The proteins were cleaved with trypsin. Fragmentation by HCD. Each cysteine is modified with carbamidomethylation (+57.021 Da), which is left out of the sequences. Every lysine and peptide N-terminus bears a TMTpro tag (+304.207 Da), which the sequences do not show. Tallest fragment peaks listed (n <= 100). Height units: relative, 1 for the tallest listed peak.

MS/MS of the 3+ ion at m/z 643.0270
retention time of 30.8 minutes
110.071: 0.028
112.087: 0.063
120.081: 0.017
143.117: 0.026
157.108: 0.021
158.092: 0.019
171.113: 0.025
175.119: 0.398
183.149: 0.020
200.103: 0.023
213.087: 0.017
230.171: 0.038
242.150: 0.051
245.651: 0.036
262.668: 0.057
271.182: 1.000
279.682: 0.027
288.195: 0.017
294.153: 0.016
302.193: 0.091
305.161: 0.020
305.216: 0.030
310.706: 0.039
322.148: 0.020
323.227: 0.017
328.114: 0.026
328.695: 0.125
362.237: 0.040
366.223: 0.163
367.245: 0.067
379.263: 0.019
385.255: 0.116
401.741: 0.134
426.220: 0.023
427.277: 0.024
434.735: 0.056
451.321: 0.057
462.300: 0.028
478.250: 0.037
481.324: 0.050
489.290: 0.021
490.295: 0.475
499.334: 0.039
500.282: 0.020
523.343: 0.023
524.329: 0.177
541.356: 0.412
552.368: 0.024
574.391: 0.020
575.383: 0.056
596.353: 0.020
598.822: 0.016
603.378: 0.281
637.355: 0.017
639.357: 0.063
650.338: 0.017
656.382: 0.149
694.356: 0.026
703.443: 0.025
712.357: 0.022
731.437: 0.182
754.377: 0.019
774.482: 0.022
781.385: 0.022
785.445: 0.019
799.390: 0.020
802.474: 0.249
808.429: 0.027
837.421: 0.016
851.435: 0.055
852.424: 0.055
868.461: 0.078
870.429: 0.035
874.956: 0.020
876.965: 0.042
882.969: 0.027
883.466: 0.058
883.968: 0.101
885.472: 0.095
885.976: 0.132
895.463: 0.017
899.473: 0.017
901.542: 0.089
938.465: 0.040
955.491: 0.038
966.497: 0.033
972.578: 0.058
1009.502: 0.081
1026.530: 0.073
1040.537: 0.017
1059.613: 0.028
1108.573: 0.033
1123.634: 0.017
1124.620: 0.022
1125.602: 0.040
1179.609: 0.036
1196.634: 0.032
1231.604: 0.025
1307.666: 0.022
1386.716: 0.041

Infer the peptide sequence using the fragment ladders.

In neutral form, the 3+ precursor at m/z 643.0270 has a mass of 1926.059 Da.

y-ion ladder, read starting at the C-terminus, from H2O plus a proton (19.018):
y1 175.119: +156.101 = R
y 541.356: +366.237 = a gap, left open
y 656.382: +115.026 = D
y 868.461: +212.079 = possibly D + P
y 955.491: +87.030 = S
y 1026.530: +71.039 = A
y 1125.602: +99.072 = V
y 1196.634: +71.032 = A
From the last y ion up to MH+: 730.43 = a gap, left open

b ions read from the N-terminal end; the starting point is a proton (1.007):
b1 362.237: +361.230 = G with the terminal +304.21
b2 490.295: +128.058 = Q
b3 603.378: +113.083 = L/I
b4 731.437: +128.059 = Q
b5 802.474: +71.037 = A
b6 901.542: +99.068 = V
b7 972.578: +71.036 = A
b8 1059.613: +87.035 = S
b 1386.716: +327.103 = a gap, left open

So far the sequence reads GQLQAVAS{212.079}D{366.237}R, with masses in place of the unread parts. Mass does not tell L from I, so L stands for either.

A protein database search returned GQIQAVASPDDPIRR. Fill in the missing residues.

212.079 = PD (calculated 212.080)
366.237 = PIR (calculated 366.238)
Whole peptide: calculated 1926.061 Da, measured 1926.059.

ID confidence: 0.99
Matched peaks:
112.087: R-NH3 immonium
143.117: internal AV-CO
157.108: y1-H2O
158.092: y1-NH3
171.113: internal AV
175.119: y1
200.103: internal QA
213.087: internal PD
242.150: internal QI
262.668: y4-NH3²⁺
271.182: y4²⁺
305.216: whole tag
328.114: internal PDD
328.695: y5²⁺
362.237: b1
367.245: internal PIR
426.220: y7-NH3²⁺
427.277: y3-NH3
434.735: y7²⁺
462.300: a2
478.250: y8²⁺
490.295: b2
523.343: y4-H2O
524.329: y4-NH3
541.356: y4
575.383: a3
598.822: y11²⁺
603.378: b3
637.355: precursor-NH3³⁺
639.357: y5-NH3
656.382: y5
694.356: internal PDDPIR
703.443: a4
731.437: b4
754.377: y6-NH3
774.482: a5
785.445: b5-NH3
802.474: b5
851.435: y7-NH3
868.461: y7
901.542: b6
938.465: y8-NH3
955.491: y8
972.578: b7
1009.502: y9-NH3
1026.530: y9
1059.613: b8
1108.573: y10-NH3
1125.602: y10
1179.609: y11-NH3
1196.634: y11
1307.666: y12-NH3
1386.716: b11